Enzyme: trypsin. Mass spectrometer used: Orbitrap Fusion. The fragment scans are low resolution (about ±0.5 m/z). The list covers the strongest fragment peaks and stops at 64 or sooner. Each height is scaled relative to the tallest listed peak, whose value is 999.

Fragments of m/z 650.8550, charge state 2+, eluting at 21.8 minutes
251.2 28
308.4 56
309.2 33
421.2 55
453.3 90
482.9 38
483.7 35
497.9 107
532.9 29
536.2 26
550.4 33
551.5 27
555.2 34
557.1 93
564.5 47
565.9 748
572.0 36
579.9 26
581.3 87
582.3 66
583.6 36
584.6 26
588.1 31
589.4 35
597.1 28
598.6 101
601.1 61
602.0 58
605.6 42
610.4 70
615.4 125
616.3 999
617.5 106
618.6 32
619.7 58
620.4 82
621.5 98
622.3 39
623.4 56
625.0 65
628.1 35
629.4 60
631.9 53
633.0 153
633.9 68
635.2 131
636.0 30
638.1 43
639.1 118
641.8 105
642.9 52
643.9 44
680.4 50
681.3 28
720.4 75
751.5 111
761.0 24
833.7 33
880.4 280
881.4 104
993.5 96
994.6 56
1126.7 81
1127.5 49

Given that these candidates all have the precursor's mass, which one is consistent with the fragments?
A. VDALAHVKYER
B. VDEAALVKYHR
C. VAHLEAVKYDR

Candidate C, VAHLEAVKYDR. Matched b and y ions: 2 for A, 2 for B and 14 for C.

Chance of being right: 0.99
Matched peaks:
| m/z | ion |
|---|---|
| 565.9 | y9 2+ |
| 880.4 | y7 |
| 751.5 | y6 |
| 641.8 | p-H2O 2+ |
| 881.4 | y7 isotope |
| 621.5 | b6 |
| 993.5 | y8 |
| 557.1 | y9-H2O 2+ |
| 453.3 | y3 |
| 581.3 | y4 |
| 1126.7 | b10 |
| 720.4 | b7 |
| 308.4 | b3 |
| 421.2 | b4 |
| 680.4 | y5 |
| 550.4 | b5 |
| 681.3 | y5 isotope |